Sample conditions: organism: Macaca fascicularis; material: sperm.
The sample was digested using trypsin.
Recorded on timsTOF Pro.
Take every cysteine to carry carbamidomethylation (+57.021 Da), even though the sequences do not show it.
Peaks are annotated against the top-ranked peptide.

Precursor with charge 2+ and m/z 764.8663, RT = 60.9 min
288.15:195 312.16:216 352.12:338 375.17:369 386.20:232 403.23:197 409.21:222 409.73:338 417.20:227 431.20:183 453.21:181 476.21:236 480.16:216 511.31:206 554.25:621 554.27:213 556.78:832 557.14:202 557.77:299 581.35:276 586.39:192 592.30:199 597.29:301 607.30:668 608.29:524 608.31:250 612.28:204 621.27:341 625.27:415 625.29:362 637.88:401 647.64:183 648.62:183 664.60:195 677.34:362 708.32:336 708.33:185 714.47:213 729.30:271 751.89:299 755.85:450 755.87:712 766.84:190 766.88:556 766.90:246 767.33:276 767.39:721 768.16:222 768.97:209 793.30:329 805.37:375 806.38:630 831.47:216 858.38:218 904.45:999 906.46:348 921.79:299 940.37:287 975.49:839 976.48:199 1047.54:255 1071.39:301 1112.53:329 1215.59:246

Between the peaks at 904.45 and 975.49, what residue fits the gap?
Difference 71.04, in line with alanine (A) (residue mass 71.04).

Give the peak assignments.
y3 +LDR at 403.23 | y6 +ESW at 805.37 | y7 +V at 904.45 | y8 +A at 975.49 | y9 +H at 1112.53 | y9++ at 556.78 | y10++ +T at 607.30 | b4 at 417.20 | b5 +H at 554.25 | b6 +A at 625.29 | y3-NH3 at 386.20 | a3 at 288.15 | a6 at 597.29 | precursor-H2O++ at 755.87

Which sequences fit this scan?
DSLTHAVESWLDR
Certainty: 99%

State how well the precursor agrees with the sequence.
Since the calculated m/z is 764.8732, the error works out to -9.0 ppm.

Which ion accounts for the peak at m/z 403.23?
At m/z 403.23 the ion is y3, which denotes the last 3 residues (LDR), charge 1+.